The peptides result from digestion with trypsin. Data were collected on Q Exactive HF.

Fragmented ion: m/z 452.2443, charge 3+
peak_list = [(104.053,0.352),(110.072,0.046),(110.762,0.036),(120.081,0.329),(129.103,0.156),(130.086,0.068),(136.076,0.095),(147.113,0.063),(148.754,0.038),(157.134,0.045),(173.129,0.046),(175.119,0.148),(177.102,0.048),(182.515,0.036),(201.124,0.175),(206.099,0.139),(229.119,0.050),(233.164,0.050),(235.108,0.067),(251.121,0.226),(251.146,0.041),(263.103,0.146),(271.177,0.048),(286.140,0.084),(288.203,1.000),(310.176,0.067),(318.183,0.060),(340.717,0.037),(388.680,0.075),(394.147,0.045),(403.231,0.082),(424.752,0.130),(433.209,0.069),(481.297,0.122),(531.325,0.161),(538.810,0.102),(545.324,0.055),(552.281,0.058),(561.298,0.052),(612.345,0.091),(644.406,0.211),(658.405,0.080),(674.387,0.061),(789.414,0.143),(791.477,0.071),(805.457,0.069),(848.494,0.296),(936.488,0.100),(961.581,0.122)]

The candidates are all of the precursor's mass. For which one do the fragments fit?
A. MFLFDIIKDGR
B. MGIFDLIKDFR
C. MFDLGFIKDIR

C
The number of matched b and y ions is 3 for A, 3 for B and 13 for C.

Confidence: near certain, 99%
Peak assignments: 175.12 (y1), 288.20 (y2), 403.23 (y3), 531.33 (y4), 644.41 (y5), 791.48 (y6), 848.49 (y7), 424.75 (y7^2+), 961.58 (y8), 481.30 (y8^2+), 538.81 (y9^2+), 612.35 (y10^2+), 394.15 (b3), 271.18 (y2-NH3), 251.12 (a2), 201.12 (int. DL-CO), 229.12 (int. DL), 235.11 (int. FD-CO), 263.10 (int. FD), 286.14 (int. DLG), 318.18 (int. LGF), 433.21 (int. FDLG), 104.05 (immonium M), 120.08 (immonium F)